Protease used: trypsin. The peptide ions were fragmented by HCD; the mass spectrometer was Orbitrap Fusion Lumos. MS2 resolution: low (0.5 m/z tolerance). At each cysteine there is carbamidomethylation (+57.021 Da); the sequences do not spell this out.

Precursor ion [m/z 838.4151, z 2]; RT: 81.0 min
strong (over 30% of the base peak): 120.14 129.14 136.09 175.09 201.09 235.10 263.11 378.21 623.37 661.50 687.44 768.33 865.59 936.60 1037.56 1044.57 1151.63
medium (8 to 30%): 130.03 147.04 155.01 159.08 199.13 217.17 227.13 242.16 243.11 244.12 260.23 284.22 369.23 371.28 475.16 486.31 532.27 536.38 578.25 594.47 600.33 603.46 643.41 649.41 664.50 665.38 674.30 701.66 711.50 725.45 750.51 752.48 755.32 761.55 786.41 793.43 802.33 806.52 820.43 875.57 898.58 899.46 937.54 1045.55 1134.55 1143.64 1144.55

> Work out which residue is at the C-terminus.
Lysine [K].

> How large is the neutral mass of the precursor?
A neutral mass of 1674.816 Da follows from (m/z − 1.00728) × 2.

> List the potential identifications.
DFDFNTALESYILK - 99%

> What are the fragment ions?
147.04 [y1] | 260.23 [y2] | 536.38 [y4] | 623.37 [y5] | 752.48 [y6] | 865.59 [y7] | 936.60 [y8] | 1037.56 [y9] | 1151.63 [y10] | 263.11 [b2] | 378.21 [b3] | 129.14 [y1-H2O] | 242.16 [y2-H2O] | 235.10 [a2] | 120.14 [F immonium] | 136.09 [Y immonium] | 937.54 [y8 13C]

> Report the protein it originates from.
Uncharacterized protein (A0A913WPN2), residues 1639 to 1652.

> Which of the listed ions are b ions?
b2 and b3.

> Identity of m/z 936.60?
m/z 936.60 is y8: the last 8 residues (ALESYILK), charge 1+.